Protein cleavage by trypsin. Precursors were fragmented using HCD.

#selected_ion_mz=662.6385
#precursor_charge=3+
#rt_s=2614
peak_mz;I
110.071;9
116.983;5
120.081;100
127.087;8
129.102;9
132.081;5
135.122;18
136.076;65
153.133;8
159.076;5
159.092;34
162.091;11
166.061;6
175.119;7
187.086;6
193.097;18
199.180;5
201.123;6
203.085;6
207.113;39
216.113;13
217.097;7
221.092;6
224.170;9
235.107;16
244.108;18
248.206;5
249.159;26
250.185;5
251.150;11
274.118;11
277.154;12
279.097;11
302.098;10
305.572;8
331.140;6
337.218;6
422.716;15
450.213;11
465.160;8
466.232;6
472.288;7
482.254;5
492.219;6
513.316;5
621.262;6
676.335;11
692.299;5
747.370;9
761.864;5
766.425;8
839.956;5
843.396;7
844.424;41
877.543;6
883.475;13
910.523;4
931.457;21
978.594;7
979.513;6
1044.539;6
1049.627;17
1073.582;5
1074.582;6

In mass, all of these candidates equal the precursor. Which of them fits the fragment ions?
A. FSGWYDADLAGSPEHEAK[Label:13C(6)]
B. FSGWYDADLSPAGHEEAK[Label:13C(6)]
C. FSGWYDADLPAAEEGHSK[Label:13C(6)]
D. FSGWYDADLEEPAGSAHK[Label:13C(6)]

B
b and y ions matched to peaks: 6 for A, 11 for B, 5 for C and 5 for D.

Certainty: very high, 99%
Fragment ions: {"y(1)": 153.133, "y(2)": 224.170, "y(4)": 482.254, "y(6)": 676.335, "y(7)": 747.370, "y(8)": 844.424, "y(8) 2+": 422.716, "y(9)": 931.457, "y(9) 2+": 466.232, "y(10)": 1044.539, "b(2)": 235.107, "y(1)-H2O": 135.122, "b(2)-H2O": 217.097, "b(3)-H2O": 274.118, "a(2)": 207.113, "internal LS": 201.123, "internal GW-CO": 216.113, "internal GW": 244.108, "internal YD": 279.097, "internal DAD": 302.098, "internal SGW": 331.140, "internal YDAD": 465.160, "internal PAGHE": 492.219, "internal PAGHEE": 621.262, "Imm-H": 110.071, "Imm-F": 120.081, "Imm-Y": 136.076, "Imm-W": 159.092}